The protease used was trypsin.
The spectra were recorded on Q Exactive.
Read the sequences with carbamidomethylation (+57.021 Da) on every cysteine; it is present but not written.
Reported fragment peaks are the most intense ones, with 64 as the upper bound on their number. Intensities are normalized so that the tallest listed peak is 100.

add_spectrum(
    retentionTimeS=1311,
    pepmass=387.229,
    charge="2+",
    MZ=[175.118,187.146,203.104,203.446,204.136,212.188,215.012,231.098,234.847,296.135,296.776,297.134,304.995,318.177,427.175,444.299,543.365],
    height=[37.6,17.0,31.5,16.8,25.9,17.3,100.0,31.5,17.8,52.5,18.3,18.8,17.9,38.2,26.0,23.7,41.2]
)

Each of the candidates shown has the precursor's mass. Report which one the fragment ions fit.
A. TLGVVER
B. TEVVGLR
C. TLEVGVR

Answer: B, TEVVGLR. Matched ions (b and y): 1 for A, 4 for B and 1 for C.

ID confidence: confident, 98%
Ion assignments: 175.118 [y1], 203.104 [a2], 231.098 [b2], 444.299 [y4], 543.365 [y5]